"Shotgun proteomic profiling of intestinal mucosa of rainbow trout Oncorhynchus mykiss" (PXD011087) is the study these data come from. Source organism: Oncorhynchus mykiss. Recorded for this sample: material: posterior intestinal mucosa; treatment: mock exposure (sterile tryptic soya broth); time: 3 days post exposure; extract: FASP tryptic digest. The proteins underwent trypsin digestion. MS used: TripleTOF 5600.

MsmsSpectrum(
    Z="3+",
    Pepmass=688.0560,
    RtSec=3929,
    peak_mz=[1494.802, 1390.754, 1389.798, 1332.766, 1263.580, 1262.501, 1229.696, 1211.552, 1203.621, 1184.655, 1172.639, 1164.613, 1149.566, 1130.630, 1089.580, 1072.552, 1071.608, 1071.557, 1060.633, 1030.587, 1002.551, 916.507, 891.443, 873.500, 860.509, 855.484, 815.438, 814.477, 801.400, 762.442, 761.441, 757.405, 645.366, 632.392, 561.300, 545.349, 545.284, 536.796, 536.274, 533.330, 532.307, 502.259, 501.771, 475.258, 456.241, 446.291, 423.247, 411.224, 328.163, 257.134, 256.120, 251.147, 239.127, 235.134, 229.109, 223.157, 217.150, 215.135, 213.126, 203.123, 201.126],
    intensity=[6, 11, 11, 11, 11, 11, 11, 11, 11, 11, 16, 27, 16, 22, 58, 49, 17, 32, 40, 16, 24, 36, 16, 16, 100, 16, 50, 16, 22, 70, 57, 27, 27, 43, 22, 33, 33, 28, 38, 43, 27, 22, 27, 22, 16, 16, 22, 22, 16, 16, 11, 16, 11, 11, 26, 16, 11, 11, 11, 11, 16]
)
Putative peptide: VVSHHITVESIVEVSSVLK
Match confidence: firm
PTMs: none
Formula: C92H156N24O29
Monoisotopic mass: 2061.1470 Da
Precursor mass error: -0.4 ppm
Matched intensity: 40%
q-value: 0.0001
Neutral mass: 2061.146 Da
Order not fixed by the main ion series: V1-I6, T7-V8, S16-K19
Peak annotations: 860.51: y8, 1089.58: b10, 761.44: y7, 632.39: y6, 533.33: y5, 1060.63: y10, 536.27: b10-H2O²⁺, 545.28: b10²⁺, 1071.56: b10-H2O, 501.77: b9²⁺, 1002.55: b9, 446.29: y4, 855.48: b8-H2O, 873.50: b8, 1172.64: y11-NH3, 1184.66: b11-H2O, 1389.80: y13